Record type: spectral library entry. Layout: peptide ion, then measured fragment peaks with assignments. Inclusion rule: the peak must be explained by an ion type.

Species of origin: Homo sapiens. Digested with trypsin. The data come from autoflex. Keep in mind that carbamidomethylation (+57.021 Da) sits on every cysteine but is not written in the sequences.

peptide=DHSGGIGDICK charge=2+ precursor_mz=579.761
253.092 363 b2
307.140 328 y2
322.113 163 b3-H2O
340.120 136 b3
379.135 79 b4-H2O
397.141 74 b4
420.227 117 y3
454.165 96 b5
513.245 53 y10-H2O 2+
513.750 58 y10-H2O 2+ isotope
522.251 167 y10 2+
535.261 55 y4
549.236 76 b6-H2O
567.249 144 b6
570.757 690 parent-H2O 2+
592.273 147 y5
687.333 90 y6-H2O
688.340 176 y6-NH3
705.350 104 y6
721.286 335 b8-H2O
739.298 532 b8
762.377 261 y7
801.392 51 y8-H2O
819.398 660 y8
824.384 134 a9
834.372 125 b9-H2O
852.388 431 b9
888.430 65 y9-H2O
906.436 999 y9
Confidence in the match: almost certain